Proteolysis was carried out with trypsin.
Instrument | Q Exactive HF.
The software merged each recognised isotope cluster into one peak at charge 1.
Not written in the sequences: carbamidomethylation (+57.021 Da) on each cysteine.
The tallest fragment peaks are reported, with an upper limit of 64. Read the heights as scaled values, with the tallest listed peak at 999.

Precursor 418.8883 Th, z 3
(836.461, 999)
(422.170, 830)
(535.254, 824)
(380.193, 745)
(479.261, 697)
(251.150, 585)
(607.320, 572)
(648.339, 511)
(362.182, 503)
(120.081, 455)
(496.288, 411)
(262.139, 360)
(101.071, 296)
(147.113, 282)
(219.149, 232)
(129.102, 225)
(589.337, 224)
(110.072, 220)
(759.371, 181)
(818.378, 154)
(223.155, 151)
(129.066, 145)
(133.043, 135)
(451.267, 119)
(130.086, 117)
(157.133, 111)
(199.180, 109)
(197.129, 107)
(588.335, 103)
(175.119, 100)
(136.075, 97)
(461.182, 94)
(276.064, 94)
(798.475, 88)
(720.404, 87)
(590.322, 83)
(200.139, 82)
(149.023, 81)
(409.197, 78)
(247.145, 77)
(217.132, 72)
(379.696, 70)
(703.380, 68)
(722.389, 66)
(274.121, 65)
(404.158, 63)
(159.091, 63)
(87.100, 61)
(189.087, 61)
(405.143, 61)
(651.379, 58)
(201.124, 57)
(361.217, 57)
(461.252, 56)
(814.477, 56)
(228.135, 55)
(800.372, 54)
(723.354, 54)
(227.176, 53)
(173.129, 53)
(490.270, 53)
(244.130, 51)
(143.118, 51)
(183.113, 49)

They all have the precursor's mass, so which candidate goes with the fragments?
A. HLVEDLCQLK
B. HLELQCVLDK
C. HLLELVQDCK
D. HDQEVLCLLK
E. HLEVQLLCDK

E: HLEVQLLCDK. Matching the b and y ions to the spectrum gives 3 for A, 5 for B, 4 for C, 1 for D and 10 for E.

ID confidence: very strong, 99%
Fragment assignments: 101.071 is imm Q; 110.072 is imm H; 129.102 is y1-H2O; 130.086 is y1-NH3; 133.043 is imm C(cam); 147.113 is y1; 199.180 is int(LL-CO); 200.139 is int(VQ-CO); 223.155 is a2; 227.176 is int(LL); 228.135 is int(VQ); 244.130 is y2-H2O; 251.150 is b2; 262.139 is y2; 274.121 is int(LC); 276.064 is int(CD); 362.182 is b3-H2O; 379.696 is y6-H2O++; 380.193 is b3; 404.158 is y3-H2O; 405.143 is y3-NH3; 422.170 is y3; 451.267 is a4; 461.252 is b4-H2O; 479.261 is b4; 535.254 is y4; 607.320 is b5; 648.339 is y5; 703.380 is b6-NH3; 720.404 is b6; 759.371 is y6-NH3